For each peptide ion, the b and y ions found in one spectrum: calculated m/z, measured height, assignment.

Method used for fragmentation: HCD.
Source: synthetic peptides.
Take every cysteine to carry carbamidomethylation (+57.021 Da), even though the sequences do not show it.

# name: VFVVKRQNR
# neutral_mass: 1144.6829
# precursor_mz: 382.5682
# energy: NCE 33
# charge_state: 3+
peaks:
175.119(33.0%) y1
247.144(17.0%) b2
289.162(2.0%) y2
351.212(6.0%) y5^2+
400.746(29.0%) y6^2+
417.220(7.0%) y3
450.280(100.0%) y7^2+
523.815(100.0%) y8^2+
701.417(2.0%) y5

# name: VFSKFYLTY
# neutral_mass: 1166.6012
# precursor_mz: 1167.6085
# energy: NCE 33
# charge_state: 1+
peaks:
182.081(3.0%) y1
247.144(54.0%) b2
334.176(21.0%) b3
396.213(2.0%) y3
462.271(28.0%) b4
609.340(100.0%) b5
772.403(46.0%) b6
834.440(6.0%) y6
885.487(16.0%) b7
921.472(3.0%) y7
986.535(5.0%) b8

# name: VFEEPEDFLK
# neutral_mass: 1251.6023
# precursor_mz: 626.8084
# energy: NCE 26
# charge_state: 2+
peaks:
147.113(4.0%) y1
247.144(51.0%) b2
260.197(2.0%) y2
374.697(10.0%) y6^2+
376.187(15.0%) b3
407.265(3.0%) y3
503.740(3.0%) y8^2+
505.229(11.0%) b4
522.292(3.0%) y4
577.274(19.0%) y9^2+
602.282(1.0%) b5
748.388(74.0%) y6
877.430(35.0%) y7
1006.473(100.0%) y8
1153.541(19.0%) y9

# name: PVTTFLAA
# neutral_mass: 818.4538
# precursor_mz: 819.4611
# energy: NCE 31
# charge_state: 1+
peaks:
197.128(70.8%) b2
298.176(100.0%) b3
399.224(68.8%) b4
546.292(79.2%) b5
659.376(49.0%) b6

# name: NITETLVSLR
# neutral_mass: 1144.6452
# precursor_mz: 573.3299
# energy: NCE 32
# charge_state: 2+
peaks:
175.119(5.0%) y1
228.134(22.0%) b2
288.203(2.0%) y2
329.182(5.0%) b3
375.235(10.0%) y3
474.303(12.0%) y4
587.388(9.0%) y5
688.435(24.0%) y6
817.478(23.0%) y7
918.525(100.0%) y8